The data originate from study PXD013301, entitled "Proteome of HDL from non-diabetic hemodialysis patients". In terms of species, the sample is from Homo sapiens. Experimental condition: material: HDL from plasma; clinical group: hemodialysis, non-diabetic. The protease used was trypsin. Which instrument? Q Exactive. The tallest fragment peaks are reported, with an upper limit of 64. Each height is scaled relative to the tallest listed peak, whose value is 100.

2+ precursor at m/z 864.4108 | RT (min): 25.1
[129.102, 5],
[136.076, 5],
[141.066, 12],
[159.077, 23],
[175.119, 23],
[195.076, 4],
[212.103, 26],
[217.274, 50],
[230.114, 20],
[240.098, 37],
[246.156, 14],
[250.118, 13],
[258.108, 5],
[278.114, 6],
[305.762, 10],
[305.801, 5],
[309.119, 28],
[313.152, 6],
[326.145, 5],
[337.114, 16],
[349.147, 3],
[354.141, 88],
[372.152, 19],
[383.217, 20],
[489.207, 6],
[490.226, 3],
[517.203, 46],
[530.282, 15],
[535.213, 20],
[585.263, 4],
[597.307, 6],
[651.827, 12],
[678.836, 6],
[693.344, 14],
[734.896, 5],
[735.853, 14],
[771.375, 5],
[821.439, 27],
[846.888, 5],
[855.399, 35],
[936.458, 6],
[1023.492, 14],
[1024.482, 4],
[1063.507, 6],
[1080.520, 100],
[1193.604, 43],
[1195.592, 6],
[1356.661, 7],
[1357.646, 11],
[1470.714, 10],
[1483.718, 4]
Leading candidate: E[+57.0215]ANYIGSDKYFHAR
Confidence in the match: 65%
Alternatives: [+57.0215]-EANYIGSDKYFHAR 25%
These differ only in where the modification sits.
Precursor neutral mass: 1726.807 Da
Matched peaks, assuming the first:
[129.102, 5] "none",
[136.076, 5] "Y immonium",
[141.066, 12] "none",
[159.077, 23] "a1",
[175.119, 23] "y1",
[195.076, 4] "none",
[212.103, 26] "none",
[217.274, 50] "none",
[230.114, 20] "a2",
[240.098, 37] "b2-H2O",
[246.156, 14] "y2",
[250.118, 13] "internal-NY-CO",
[258.108, 5] "b2",
[278.114, 6] "internal-NY",
[305.762, 10] "none",
[305.801, 5] "none",
[309.119, 28] "none",
[313.152, 6] "none",
[326.145, 5] "none",
[337.114, 16] "none",
[349.147, 3] "internal-ANY",
[354.141, 88] "b3-H2O",
[372.152, 19] "b3",
[383.217, 20] "y3",
[489.207, 6] "none",
[490.226, 3] "none",
[517.203, 46] "b4-H2O",
[530.282, 15] "y4",
[535.213, 20] "b4",
[585.263, 4] "none",
[597.307, 6] "y10++",
[651.827, 12] "none",
[678.836, 6] "y11++",
[693.344, 14] "y5",
[734.896, 5] "none",
[735.853, 14] "y12++",
[771.375, 5] "y13++",
[821.439, 27] "y6",
[846.888, 5] "none",
[855.399, 35] "parent-H2O++",
[936.458, 6] "y7",
[1023.492, 14] "y8",
[1024.482, 4] "none",
[1063.507, 6] "none",
[1080.520, 100] "y9",
[1193.604, 43] "y10",
[1195.592, 6] "none",
[1356.661, 7] "y11",
[1357.646, 11] "none",
[1470.714, 10] "y12",
[1483.718, 4] "none"